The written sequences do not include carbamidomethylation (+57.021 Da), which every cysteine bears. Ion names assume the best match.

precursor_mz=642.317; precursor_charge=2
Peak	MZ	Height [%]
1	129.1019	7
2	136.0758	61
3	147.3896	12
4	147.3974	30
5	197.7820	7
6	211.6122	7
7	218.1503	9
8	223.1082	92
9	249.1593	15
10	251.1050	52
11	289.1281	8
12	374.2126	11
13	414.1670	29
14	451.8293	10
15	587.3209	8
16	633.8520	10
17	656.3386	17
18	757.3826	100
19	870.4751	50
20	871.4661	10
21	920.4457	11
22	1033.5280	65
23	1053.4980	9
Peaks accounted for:
* 218.1503 = y2+
* 656.3386 = y6+
* 757.3826 = y7+
* 870.4751 = y8+
* 1033.5280 = y9+
* 251.1050 = b2+
* 414.1670 = b3+
* 129.1019 = y1-H2O+
* 223.1082 = a2+
* 136.0758 = Y immonium
Proposed peptides:
1) SYYLTAETHAK - 0.99
Mods: none
Calculated mass: 1282.6194 Da
Share of listed intensity explained: 77%
Observed mass: 1282.619 Da

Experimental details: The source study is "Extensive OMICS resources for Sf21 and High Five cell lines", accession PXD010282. Organisms in this study: Spodoptera frugiperda and Trichoplusia ni. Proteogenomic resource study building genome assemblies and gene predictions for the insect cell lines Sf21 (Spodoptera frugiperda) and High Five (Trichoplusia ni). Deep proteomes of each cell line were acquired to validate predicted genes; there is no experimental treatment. Sample conditions: strain: High Five; material: cells; extract: tryptic peptides, high pH reversed-phase prefractionated; method: MaxQuant Andromeda peak list, HCD FTMS. Proteins were digested with trypsin. Fragments with a clear isotope pattern were recalculated as singly charged ions.